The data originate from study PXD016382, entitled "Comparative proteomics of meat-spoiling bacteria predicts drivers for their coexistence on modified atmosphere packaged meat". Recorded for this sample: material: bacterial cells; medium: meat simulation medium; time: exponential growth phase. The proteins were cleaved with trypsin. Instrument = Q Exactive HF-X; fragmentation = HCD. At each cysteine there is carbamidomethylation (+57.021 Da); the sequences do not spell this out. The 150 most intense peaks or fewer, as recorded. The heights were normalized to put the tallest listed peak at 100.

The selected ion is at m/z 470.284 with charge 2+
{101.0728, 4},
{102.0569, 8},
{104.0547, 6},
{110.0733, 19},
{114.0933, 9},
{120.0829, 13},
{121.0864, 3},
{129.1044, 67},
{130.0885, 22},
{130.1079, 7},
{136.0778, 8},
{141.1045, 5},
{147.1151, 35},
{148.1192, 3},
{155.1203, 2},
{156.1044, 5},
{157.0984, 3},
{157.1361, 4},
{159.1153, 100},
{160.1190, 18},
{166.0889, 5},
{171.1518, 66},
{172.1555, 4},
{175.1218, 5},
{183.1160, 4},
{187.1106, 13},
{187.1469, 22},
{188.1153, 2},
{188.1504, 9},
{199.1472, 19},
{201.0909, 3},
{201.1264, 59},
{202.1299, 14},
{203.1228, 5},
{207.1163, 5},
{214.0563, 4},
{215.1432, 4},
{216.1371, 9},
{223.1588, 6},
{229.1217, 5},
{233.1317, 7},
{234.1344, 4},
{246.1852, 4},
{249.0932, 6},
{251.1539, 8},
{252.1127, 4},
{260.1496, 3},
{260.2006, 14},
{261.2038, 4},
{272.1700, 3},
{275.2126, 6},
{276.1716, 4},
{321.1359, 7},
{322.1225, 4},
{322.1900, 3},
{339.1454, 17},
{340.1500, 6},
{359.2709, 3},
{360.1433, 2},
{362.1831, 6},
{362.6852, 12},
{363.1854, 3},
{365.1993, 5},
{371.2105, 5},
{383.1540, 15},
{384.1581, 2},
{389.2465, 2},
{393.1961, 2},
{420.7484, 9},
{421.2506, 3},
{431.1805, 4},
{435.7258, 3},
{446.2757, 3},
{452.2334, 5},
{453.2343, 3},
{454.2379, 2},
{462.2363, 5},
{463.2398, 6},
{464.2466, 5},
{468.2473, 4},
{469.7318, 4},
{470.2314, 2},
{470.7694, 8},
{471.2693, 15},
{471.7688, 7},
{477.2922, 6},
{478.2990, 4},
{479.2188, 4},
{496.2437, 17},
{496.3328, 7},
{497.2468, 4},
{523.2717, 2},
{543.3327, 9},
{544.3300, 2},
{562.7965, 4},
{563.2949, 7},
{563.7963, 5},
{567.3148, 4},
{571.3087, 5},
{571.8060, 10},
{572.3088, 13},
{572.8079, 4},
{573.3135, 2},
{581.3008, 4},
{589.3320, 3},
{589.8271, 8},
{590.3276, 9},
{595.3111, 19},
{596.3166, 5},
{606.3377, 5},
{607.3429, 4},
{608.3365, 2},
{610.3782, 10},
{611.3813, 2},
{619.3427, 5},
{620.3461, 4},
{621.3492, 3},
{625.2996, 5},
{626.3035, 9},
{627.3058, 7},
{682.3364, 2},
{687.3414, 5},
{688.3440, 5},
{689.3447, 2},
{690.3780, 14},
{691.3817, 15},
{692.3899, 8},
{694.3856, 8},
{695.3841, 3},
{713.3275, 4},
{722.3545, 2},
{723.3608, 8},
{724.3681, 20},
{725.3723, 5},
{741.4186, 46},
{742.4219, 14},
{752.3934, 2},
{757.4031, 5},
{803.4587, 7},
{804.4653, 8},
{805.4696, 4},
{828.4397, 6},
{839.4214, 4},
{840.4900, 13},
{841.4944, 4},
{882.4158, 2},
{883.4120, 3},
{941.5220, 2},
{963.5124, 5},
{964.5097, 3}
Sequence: VVMNHLVK
Confidence: secure, 99%
Modified residues: none
Chemical formula: C42H74N12O10S
Matched intensity: 33%
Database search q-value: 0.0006
Protein's organism: Carnobacterium divergens
Residues whose order the peaks leave open: none
Marked peaks:
M immonium	104.0547
H immonium	110.0733
y1-H2O+	129.1044
y1-NH3+	130.0885
y1-H2O+ M+1	130.1079
y1+	147.1151
y1+ M+1	148.1192
a2+	171.1518
a2+ M+1	172.1555
b2+	199.1472
y2+	246.1852
y3+	359.2709
NHL internal	365.1993
y6++	371.2105
MNH internal	383.1540
MNH internal M+1	384.1581
y7++	420.7484
y7++ M+1	421.2506
MNHL internal	496.2437
y4+	496.3328
MNHL internal M+1	497.2468
b5+	581.3008
y5+	610.3782
y5+ M+1	611.3813
b6+	694.3856
b6+ M+1	695.3841
y6+	741.4186
y6+ M+1	742.4219
y7+	840.4900
y7+ M+1	841.4944